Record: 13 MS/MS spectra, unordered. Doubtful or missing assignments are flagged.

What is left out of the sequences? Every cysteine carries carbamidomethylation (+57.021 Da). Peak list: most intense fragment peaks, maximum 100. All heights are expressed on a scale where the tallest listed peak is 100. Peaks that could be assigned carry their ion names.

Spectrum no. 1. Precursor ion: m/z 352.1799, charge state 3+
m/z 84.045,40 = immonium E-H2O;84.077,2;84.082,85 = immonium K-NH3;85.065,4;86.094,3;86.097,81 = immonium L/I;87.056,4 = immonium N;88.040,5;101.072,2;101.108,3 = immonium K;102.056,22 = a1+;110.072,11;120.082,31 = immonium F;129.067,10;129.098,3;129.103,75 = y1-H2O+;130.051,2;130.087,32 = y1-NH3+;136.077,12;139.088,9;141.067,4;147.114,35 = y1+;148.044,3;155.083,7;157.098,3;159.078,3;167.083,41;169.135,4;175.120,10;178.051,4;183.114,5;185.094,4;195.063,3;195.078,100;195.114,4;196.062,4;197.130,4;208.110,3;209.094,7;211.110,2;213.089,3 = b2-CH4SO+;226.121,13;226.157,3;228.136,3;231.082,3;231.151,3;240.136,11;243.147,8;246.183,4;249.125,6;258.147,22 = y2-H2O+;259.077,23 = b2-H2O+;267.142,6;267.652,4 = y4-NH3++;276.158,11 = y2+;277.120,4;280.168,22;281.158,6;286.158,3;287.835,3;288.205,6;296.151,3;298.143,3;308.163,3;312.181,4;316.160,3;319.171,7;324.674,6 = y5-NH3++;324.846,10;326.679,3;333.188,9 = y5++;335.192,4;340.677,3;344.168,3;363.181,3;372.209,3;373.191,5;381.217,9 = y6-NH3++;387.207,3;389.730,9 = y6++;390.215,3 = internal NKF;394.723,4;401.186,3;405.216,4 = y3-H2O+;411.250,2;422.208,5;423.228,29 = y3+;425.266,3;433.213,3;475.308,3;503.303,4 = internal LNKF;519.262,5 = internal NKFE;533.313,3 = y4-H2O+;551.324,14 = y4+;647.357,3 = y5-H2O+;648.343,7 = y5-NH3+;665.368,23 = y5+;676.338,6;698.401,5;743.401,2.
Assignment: EM[Oxidation]LNKFEK (99%)
Modified residues: oxidation on M2; Molecular formula: C46H75N11O15S; Backbone bonds with an ion: 6 of 7; Observed mass: 1053.518 Da

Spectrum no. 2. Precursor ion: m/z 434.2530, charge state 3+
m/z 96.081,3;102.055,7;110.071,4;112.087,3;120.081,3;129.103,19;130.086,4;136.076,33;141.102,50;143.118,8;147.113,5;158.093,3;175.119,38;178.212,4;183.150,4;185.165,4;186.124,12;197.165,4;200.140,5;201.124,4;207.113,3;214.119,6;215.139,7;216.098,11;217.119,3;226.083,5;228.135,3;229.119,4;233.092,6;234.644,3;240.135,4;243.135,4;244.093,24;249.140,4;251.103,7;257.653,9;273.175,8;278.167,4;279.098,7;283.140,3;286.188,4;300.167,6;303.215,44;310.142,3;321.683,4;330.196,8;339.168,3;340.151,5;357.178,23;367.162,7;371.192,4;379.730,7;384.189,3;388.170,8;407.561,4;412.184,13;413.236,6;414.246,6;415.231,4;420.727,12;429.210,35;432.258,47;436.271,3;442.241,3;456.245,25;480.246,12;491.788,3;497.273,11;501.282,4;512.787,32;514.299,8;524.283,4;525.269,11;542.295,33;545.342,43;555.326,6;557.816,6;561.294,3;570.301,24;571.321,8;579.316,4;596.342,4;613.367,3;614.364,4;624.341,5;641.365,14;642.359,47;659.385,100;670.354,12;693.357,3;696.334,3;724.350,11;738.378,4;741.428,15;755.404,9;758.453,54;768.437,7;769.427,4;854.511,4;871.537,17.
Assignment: no peptide assigned
Observed mass: 1299.737 Da

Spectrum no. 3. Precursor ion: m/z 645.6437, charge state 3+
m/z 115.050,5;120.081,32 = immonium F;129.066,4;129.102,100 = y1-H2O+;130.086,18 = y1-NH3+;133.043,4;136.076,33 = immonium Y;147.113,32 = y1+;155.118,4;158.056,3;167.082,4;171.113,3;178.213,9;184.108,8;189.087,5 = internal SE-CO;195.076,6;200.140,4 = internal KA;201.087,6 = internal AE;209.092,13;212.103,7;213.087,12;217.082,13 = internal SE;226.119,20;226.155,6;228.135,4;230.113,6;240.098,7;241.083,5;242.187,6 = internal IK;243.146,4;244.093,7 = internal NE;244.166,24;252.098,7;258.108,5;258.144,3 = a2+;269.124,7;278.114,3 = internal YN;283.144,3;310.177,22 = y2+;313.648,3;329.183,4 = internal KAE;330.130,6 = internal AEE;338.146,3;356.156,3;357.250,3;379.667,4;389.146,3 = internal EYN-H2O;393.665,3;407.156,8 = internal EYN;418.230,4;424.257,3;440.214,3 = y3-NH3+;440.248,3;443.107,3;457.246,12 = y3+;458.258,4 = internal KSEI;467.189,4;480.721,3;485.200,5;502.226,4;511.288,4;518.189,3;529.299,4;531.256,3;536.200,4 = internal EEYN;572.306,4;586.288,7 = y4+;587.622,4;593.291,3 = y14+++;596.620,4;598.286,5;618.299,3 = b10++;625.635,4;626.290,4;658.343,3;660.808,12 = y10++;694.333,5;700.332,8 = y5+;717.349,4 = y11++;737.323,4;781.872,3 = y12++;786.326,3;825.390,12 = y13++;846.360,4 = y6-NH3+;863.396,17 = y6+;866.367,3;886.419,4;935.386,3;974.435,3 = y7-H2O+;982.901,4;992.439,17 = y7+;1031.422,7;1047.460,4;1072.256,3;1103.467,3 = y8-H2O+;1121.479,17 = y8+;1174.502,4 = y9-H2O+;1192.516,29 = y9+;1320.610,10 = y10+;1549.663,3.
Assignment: [Acetyl]-N[Deamidated]KSEIKAEEYNEFYK (75%); or [Acetyl]-NKSEIKAEEYNEFYK selected as M+1 (10%)
A deamidated peptide is hard to tell from a heavier isotope of the unmodified one.
Observed mass: 1933.909 Da

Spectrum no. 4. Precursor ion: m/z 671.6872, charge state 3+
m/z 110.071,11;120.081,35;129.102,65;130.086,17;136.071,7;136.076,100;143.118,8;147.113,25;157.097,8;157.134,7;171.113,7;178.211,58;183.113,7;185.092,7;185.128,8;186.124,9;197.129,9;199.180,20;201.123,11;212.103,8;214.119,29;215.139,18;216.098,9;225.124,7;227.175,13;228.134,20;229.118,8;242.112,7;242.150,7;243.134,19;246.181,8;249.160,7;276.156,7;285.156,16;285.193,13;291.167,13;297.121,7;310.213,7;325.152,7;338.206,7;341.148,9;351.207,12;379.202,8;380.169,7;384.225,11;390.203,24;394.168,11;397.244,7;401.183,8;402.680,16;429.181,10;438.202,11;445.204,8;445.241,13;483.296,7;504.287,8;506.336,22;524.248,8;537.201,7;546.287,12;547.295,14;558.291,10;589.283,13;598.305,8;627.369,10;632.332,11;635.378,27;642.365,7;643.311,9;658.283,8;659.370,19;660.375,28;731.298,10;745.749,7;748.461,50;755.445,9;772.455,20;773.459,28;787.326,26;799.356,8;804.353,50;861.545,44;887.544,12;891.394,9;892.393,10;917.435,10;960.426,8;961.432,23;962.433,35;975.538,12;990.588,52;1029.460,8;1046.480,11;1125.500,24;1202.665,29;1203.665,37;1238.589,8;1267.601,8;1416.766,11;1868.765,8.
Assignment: no peptide assigned
Observed mass: 2012.040 Da

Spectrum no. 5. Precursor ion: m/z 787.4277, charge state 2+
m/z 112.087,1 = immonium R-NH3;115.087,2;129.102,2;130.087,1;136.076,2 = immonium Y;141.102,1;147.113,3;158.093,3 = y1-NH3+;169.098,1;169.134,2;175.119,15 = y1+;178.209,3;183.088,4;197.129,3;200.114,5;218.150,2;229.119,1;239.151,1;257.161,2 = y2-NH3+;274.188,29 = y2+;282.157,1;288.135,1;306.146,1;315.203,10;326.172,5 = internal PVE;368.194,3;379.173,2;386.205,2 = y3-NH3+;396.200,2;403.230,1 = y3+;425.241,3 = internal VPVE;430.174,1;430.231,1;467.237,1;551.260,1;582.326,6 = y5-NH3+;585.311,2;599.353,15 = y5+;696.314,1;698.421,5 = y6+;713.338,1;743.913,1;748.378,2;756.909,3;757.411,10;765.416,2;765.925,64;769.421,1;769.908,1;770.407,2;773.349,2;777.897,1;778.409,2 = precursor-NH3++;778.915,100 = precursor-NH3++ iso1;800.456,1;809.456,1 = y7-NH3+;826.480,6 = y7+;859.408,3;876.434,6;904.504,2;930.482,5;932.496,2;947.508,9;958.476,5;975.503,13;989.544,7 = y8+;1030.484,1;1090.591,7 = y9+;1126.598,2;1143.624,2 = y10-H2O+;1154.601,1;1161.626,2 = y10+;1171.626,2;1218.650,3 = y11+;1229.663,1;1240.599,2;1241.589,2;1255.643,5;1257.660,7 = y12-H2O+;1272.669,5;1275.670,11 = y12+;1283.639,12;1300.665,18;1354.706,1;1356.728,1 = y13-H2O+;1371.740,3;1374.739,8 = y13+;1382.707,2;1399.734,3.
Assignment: [Acetyl]-RVGGATYQVPVEVR selected as M+1 (99%)
Modified residues: acetylation on the N-terminus; Molecular formula: C69H113N21O21; Backbone bonds with an ion: 12 of 13; Observed mass: 1572.841 Da (M+1 peak)

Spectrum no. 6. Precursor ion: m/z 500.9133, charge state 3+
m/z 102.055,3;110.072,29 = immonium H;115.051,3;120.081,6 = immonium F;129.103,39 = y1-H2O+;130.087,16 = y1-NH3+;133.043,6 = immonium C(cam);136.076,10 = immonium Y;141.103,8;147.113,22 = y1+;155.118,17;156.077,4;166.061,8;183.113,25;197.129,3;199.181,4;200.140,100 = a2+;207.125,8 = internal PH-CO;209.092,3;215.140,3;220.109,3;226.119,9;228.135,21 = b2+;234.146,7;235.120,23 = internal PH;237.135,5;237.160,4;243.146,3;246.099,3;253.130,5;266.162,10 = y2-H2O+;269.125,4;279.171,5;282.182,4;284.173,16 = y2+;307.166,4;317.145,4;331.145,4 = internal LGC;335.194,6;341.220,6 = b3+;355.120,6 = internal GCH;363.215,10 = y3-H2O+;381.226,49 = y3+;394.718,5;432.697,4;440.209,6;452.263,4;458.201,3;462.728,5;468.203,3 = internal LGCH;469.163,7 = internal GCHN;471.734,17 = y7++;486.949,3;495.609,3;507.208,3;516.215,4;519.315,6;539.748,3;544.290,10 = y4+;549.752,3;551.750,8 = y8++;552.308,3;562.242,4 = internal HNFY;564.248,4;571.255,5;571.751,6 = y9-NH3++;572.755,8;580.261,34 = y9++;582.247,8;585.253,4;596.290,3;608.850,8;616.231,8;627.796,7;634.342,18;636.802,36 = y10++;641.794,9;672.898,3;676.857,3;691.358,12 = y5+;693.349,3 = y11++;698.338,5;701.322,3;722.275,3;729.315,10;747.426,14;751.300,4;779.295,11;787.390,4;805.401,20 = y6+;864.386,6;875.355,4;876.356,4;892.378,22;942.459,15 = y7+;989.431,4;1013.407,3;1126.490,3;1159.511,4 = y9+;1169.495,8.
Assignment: NLLGCHNFYPHK selected as M+1 (99%)
Modified residues: only the fixed ones; Molecular formula: C68H98N20O17S; Backbone bonds with an ion: 11 of 11; Observed mass: 1499.718 Da (M+1 peak)

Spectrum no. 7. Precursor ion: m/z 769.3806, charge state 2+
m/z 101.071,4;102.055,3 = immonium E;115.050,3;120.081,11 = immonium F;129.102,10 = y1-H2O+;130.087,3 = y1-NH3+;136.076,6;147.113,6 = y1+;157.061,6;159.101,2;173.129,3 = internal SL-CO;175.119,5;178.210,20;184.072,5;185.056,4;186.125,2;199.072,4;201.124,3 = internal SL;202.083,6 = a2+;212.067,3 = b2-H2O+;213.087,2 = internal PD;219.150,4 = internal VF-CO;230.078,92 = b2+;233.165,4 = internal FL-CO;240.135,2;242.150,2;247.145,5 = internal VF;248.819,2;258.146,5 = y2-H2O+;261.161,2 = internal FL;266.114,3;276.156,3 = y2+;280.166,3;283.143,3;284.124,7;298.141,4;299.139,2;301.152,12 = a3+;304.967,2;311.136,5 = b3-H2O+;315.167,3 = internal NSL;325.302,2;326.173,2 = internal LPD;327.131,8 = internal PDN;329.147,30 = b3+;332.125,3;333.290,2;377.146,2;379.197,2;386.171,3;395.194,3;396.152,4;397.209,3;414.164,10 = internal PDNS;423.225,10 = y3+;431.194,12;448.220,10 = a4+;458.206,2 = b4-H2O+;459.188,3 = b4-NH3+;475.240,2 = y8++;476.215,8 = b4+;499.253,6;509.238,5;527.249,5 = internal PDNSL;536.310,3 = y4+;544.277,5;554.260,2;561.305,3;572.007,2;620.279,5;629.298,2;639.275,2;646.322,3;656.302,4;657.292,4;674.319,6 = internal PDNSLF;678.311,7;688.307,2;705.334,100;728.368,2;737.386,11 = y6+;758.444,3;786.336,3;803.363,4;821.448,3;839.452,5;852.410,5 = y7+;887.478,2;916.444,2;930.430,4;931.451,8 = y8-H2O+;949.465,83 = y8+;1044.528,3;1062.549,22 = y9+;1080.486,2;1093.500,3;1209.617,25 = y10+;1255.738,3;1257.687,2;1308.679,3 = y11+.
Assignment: NN[Deamidated]VFLPDNSLFEK (70%); or N[Deamidated]NVFLPDNSLFEK (25%)
Localization is not certain.
Observed mass: 1536.747 Da

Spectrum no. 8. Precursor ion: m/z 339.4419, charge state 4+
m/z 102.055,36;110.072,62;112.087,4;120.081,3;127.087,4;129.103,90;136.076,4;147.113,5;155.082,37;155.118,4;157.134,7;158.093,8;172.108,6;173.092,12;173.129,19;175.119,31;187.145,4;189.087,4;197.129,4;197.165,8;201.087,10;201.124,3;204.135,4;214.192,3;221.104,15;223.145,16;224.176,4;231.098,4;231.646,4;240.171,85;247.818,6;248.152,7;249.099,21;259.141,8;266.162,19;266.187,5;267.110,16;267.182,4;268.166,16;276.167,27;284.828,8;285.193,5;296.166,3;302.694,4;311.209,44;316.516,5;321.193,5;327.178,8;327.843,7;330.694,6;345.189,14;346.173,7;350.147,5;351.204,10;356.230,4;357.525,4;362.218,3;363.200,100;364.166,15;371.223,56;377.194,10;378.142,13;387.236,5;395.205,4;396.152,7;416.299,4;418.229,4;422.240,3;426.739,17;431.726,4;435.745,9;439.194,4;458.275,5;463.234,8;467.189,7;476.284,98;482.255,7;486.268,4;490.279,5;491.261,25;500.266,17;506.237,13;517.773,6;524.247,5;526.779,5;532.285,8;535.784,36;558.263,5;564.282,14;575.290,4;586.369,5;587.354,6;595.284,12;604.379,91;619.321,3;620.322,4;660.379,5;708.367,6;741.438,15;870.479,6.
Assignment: unknown
Observed mass: 1353.738 Da

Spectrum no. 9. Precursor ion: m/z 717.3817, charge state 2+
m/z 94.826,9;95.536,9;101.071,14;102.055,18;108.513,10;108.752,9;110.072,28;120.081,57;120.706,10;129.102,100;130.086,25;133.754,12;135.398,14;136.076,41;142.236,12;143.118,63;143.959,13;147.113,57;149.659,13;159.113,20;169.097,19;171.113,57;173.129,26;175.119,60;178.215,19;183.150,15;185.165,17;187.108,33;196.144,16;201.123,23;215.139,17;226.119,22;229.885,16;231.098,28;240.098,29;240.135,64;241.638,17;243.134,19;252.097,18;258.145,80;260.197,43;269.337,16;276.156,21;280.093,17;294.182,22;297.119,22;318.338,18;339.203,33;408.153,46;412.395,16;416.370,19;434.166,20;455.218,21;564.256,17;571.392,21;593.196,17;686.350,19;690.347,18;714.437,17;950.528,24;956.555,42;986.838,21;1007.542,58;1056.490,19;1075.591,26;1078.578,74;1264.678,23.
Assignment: none found
Observed mass: 1432.749 Da

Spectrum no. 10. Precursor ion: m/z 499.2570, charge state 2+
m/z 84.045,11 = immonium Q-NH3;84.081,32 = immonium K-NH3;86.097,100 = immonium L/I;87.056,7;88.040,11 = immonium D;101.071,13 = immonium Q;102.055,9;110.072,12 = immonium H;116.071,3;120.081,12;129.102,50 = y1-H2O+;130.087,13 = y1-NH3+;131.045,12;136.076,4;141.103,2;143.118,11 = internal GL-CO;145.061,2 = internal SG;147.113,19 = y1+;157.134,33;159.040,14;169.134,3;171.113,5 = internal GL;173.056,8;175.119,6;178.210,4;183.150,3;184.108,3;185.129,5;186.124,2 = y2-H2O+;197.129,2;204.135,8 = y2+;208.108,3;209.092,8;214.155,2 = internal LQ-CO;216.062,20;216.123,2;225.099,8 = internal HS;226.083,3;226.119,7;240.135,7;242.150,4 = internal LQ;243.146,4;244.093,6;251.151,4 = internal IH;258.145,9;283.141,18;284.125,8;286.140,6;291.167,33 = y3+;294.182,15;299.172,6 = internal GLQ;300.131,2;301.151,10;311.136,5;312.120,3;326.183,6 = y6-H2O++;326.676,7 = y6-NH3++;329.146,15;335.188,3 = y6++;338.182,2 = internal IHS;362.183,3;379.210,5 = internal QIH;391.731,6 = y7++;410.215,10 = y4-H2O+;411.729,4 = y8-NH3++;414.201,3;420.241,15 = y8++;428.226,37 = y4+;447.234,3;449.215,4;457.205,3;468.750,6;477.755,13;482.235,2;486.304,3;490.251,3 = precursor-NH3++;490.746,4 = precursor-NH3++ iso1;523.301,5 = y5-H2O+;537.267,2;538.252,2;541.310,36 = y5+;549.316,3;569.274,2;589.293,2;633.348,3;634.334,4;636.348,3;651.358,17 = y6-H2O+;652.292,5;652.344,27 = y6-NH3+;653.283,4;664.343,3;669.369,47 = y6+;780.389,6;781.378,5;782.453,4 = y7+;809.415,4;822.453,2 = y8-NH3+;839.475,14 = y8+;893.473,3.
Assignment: [Acetyl]-DGLQIHSGK selected as M+1 (90%)
Modified residues: acetylation on the N-terminus; Molecular formula: C42H69N13O15; Backbone bonds with an ion: 8 of 8; Observed mass: 996.499 Da (M+1 peak)

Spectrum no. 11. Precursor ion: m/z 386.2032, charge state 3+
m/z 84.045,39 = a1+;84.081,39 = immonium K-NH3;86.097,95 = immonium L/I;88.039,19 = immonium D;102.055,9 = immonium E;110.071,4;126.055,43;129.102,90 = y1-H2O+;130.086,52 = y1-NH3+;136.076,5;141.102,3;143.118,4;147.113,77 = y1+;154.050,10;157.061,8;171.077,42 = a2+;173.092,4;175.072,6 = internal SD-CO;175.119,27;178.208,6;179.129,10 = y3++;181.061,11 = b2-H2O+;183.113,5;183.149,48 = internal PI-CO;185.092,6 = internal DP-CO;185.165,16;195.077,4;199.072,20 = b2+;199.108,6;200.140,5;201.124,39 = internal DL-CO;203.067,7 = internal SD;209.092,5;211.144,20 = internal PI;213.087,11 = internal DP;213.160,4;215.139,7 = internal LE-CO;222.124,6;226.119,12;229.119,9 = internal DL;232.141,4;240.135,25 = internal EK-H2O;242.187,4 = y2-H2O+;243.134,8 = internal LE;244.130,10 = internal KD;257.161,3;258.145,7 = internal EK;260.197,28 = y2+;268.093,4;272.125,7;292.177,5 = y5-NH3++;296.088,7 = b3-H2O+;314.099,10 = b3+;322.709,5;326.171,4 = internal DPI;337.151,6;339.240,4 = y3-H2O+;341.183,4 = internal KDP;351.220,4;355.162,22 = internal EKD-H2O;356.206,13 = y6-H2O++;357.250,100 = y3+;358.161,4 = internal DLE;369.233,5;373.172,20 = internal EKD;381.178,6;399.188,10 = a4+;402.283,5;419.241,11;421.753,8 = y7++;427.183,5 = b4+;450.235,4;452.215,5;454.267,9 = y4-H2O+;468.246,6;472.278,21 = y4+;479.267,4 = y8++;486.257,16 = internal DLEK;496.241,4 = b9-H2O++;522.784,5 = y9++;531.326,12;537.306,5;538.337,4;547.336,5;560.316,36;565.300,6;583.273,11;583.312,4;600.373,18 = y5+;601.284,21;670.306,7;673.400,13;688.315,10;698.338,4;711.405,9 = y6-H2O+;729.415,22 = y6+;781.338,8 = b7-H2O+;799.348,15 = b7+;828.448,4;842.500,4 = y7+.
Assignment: [Glu->pyro-Glu]-ESDLEKDPIK selected as M+1 (99%)
Modified residues: cyclisation to pyroglutamate on the N-terminus; Molecular formula: C50H82N12O19; Backbone bonds with an ion: 9 of 9; Observed mass: 1155.588 Da (M+1 peak)

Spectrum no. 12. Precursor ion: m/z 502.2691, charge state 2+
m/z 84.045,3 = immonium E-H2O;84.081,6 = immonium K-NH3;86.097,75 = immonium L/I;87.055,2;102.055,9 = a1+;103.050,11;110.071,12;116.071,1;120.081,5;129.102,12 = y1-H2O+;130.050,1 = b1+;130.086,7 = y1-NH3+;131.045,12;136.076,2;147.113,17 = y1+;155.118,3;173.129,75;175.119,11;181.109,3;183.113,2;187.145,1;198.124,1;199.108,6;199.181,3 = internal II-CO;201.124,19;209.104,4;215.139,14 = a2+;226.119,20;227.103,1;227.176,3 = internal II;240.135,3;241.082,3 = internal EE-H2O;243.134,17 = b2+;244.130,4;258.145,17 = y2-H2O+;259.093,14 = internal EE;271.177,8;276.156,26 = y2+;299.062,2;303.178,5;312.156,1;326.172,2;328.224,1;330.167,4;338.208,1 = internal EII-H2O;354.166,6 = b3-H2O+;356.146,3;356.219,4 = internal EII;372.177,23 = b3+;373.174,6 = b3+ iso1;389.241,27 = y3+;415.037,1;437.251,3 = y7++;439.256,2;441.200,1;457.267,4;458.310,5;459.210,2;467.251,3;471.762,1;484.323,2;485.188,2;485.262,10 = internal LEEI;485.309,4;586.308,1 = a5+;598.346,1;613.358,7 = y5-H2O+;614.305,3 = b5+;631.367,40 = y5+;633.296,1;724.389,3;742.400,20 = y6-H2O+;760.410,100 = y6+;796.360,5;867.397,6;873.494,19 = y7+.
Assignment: [Acetyl]-SLEEIIEK selected as M+1 (90%)
Modified residues: acetylation on the N-terminus; Molecular formula: C44H75N9O17; Backbone bonds with an ion: 6 of 7; Observed mass: 1002.524 Da (M+1 peak)

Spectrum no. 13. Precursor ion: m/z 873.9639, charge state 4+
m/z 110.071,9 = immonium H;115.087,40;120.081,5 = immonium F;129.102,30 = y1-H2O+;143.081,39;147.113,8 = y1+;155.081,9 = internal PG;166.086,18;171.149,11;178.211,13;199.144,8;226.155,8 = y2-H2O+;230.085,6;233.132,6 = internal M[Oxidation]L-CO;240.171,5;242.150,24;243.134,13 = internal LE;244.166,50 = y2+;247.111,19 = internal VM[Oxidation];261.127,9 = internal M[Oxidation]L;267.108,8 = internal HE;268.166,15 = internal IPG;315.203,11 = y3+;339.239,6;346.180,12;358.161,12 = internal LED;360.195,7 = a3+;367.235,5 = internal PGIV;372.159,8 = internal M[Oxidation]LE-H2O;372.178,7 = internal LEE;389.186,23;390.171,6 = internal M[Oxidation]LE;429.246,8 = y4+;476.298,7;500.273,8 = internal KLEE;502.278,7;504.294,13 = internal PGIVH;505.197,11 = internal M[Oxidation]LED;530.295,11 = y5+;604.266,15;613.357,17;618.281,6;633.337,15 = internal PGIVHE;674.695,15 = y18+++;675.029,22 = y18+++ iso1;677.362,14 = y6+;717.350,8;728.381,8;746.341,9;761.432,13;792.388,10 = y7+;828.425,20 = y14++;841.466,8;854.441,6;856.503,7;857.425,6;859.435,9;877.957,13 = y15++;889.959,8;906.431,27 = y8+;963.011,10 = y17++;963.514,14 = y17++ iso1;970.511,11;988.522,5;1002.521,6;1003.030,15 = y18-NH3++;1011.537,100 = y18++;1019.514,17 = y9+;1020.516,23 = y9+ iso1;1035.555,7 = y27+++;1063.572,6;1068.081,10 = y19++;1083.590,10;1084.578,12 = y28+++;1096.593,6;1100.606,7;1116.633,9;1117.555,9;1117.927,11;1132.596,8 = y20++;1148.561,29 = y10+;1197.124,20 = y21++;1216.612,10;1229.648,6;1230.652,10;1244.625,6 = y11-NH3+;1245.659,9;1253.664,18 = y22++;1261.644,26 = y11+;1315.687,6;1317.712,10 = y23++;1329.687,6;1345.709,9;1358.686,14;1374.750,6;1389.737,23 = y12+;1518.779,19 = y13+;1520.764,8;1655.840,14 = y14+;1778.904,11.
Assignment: [Acetyl]-VVM[Oxidation]LEDIKLEEIPGIVHEKIEINDFTNAPK selected as M+1 (95%)
Modified residues: acetylation on the N-terminus and oxidation on M3; Molecular formula: C157H255N37O50S; Backbone bonds with an ion: 24 of 29; Observed mass: 3491.826 Da (M+1 peak)

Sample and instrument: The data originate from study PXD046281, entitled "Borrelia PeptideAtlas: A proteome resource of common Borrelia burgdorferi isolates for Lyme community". Organism: Borreliella burgdorferi. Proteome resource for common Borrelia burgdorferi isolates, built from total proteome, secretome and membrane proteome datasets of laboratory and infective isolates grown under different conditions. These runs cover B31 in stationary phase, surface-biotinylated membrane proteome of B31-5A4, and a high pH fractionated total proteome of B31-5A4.